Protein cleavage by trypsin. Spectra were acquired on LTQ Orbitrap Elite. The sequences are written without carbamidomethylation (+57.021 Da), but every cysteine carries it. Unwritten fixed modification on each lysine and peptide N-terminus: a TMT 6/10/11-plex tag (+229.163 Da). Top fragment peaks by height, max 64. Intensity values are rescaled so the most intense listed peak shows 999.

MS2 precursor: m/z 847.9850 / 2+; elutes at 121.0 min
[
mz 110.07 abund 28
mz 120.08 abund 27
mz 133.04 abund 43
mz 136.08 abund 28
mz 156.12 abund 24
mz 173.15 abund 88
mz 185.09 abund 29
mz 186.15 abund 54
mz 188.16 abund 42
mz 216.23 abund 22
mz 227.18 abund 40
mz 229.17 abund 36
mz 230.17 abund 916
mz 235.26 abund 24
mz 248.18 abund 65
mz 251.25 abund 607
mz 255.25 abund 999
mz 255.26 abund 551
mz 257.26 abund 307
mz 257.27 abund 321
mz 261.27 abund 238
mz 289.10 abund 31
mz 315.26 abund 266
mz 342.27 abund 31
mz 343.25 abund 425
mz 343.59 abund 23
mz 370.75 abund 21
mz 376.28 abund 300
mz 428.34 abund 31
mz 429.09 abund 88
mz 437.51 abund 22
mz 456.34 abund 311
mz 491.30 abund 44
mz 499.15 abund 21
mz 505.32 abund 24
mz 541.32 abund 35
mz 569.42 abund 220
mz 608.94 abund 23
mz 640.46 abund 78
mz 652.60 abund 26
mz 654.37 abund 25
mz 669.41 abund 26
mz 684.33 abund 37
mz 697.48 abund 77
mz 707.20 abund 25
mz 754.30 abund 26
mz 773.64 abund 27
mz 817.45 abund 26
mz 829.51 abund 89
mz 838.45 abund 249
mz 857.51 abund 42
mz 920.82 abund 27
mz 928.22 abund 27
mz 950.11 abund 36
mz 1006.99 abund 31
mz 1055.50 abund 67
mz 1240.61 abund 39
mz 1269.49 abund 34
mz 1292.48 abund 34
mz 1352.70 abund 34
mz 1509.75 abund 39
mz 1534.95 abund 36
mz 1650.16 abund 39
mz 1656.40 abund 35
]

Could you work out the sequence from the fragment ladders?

Precursor m/z 847.9850 at 2+ works out to 1693.955 Da neutral mass.

y-ion series, C-terminus onward, starting at 19.018 (water plus a proton):
y1 376.28: +357.26 = K(+229.16)
y2 491.30: +115.02 = D
y3 654.37: +163.07 = Y
y5 838.45: +184.08 = maybe P + S; order not shown
y7 1055.50: +217.05 = maybe C(+57.02) + G; order not shown
y ion 1352.70: +297.20 = residues not identified by this step
Gap between the last y ion and the whole peptide (MH+): 342.26 = L/I with the terminal +229.16

b ions, from the N-terminus, starting at a proton (1.007):
b1 343.25: +342.24 = L/I with the terminal +229.16
b2 456.34: +113.09 = L/I
b3 569.42: +113.08 = L/I
b4 640.46: +71.04 = A
b5 697.48: +57.02 = G
b6 857.51: +160.03 = C(+57.02)

That gives LLLAGC(184.08 Da)YDK; these steps do not settle the rest. L = Leu or Ile.

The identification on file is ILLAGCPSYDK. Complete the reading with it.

184.08 = PS (calculated 184.085)
Calculated mass 1693.948 Da; observed 1693.955 Da.

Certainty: very strong, 99%
Identified fragments: 133.04 is imm C(cam), 136.08 is imm Y, 230.17 is whole tag, 289.10 is internal AGC, 315.26 is a1, 343.25 is b1, 376.28 is y1, 428.34 is a2, 456.34 is b2, 491.30 is y2, 569.42 is b3, 640.46 is b4, 654.37 is y3, 697.48 is b5, 829.51 is a6, 838.45 is y5, 857.51 is b6, 1055.50 is y7, 1352.70 is y10